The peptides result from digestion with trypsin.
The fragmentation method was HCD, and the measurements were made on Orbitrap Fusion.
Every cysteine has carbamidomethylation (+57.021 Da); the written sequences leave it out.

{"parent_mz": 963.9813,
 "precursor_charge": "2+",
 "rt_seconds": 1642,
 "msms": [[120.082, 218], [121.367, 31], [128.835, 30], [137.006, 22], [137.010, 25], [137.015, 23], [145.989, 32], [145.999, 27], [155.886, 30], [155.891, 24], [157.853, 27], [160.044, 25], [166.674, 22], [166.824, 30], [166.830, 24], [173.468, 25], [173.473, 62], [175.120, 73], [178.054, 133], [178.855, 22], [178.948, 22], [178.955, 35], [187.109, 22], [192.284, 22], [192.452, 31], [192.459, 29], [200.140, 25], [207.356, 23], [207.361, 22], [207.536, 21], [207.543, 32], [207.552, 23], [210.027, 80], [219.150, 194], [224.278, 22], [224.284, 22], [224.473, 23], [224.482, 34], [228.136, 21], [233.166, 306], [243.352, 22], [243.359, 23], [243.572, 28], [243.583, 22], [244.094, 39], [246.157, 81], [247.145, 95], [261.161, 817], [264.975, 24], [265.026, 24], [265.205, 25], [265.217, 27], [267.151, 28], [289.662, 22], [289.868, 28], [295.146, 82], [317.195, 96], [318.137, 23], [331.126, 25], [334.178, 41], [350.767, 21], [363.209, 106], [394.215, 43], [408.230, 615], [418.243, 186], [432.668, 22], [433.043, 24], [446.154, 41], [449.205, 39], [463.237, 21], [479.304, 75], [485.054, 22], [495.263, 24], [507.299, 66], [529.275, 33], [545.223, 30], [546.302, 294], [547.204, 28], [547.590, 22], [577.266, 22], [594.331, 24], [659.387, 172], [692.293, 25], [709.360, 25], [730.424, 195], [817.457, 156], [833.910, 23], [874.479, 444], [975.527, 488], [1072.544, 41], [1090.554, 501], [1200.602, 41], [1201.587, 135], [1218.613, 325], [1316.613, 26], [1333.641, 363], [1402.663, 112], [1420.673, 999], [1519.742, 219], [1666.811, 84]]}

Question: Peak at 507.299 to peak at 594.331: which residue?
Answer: The match is serine (S): gap 87.032, residue mass 87.032.

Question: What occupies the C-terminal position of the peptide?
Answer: Arginine, R.

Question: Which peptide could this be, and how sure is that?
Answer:
* LFFVSDQDTGSAIQTAAR: 0.99

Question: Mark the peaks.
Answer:
m/z 120.08: imm. F
m/z 175.12: y1
m/z 187.11: internal VS
m/z 219.15: internal FV-CO
m/z 233.17: a2
m/z 244.09: internal DQ
m/z 246.16: y2
m/z 247.15: internal FV
m/z 261.16: b2
m/z 267.15: internal FF-CO
m/z 295.15: internal FF
m/z 317.20: y3
m/z 331.13: internal SDQ
m/z 334.18: internal FVS
m/z 394.22: internal FFV
m/z 408.23: b3
m/z 418.24: y4
m/z 446.15: internal SDQD
m/z 449.21: internal FVSD
m/z 479.30: a4
m/z 507.30: b4
m/z 529.28: y5-NH3
m/z 546.30: y5
m/z 594.33: b5
m/z 659.39: y6
m/z 709.36: b6
m/z 730.42: y7
m/z 817.46: y8
m/z 833.91: y16²⁺
m/z 874.48: y9
m/z 975.53: y10
m/z 1072.54: y11-H2O
m/z 1090.55: y11
m/z 1200.60: y12-H2O
m/z 1201.59: y12-NH3
m/z 1218.61: y12
m/z 1316.61: y13-NH3
m/z 1333.64: y13
m/z 1402.66: y14-H2O
m/z 1420.67: y14
m/z 1519.74: y15
m/z 1666.81: y16

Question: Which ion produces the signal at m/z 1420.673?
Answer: m/z 1420.673 is due to y14, that is, the last 14 residues (SDQDTGSAIQTAAR), charge 1+.

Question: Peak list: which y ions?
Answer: y1, y2, y3, y4, y5, y6, y7, y8, y9, y10, y11, y12, y13, y14, y15 and y16.

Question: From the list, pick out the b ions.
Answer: b2, b3, b4, b5 and b6.